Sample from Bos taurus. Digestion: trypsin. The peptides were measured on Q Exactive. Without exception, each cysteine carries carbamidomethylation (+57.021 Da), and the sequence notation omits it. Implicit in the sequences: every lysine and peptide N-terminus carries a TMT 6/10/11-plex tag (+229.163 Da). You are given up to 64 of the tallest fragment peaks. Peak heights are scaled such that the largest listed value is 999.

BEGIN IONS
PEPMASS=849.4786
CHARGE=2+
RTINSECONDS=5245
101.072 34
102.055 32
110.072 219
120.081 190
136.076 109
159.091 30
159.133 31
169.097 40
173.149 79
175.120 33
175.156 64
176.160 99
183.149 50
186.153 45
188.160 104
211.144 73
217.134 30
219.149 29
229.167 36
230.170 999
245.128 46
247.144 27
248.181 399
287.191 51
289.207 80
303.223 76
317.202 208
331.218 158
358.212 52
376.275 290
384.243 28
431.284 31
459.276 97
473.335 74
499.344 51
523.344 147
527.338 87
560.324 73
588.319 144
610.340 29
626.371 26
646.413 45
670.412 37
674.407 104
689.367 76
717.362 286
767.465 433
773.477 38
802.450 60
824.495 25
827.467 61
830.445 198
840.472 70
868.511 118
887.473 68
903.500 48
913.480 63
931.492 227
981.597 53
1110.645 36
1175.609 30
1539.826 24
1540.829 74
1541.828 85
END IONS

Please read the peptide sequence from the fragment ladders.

The neutral mass calculated from the precursor m/z 849.4786 and charge 2+ is 1696.943 Da.

Reading the y ions from the C-terminus, with water plus a proton (19.018) as the start:
y1 376.275: +357.257 = K(+229.16)
y2 523.344: +147.069 = F
y3 670.412: +147.068 = F
y4 767.465: +97.053 = P
y5 868.511: +101.046 = T
y6 981.597: +113.086 = L/I
y7 1110.645: +129.048 = E
Gap from the last y ion to MH+: 587.30 = an open gap

In the b series, reading runs from the N-terminus and begins at a proton (1.007):
b1 331.218: +330.211 = T with the terminal +229.16
b2 459.276: +128.058 = Q
b3 588.319: +129.043 = E
b4 717.362: +129.043 = E
b5 830.445: +113.083 = L/I
b6 931.492: +101.047 = T
b8 1175.609: +244.117 = perhaps F + P, or L/I + M (order unknown)
The gap from the last b ion to the whole peptide (MH+, less water) is 504.33, which corresponds to perhaps F + K(+229.16) (order unknown)

The assignment is TQEELTPFFK, and calculation gives its mass as 1696.944 Da. These steps cannot tell L from I.

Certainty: confident
Fragment assignments: 101.072 (immonium Q), 102.055 (immonium E), 120.081 (immonium F), 217.134 (PF-CO internal), 230.170 (tag ion), 245.128 (PF internal), 303.223 (a1), 331.218 (b1), 376.275 (y1), 431.284 (a2), 459.276 (b2), 523.344 (y2), 560.324 (a3), 588.319 (b3), 670.412 (y3), 689.367 (a4), 717.362 (b4), 767.465 (y4), 802.450 (a5), 830.445 (b5), 840.472 (prec-H2O++), 868.511 (y5), 903.500 (a6), 913.480 (b6-H2O), 931.492 (b6), 981.597 (y6), 1110.645 (y7), 1175.609 (b8)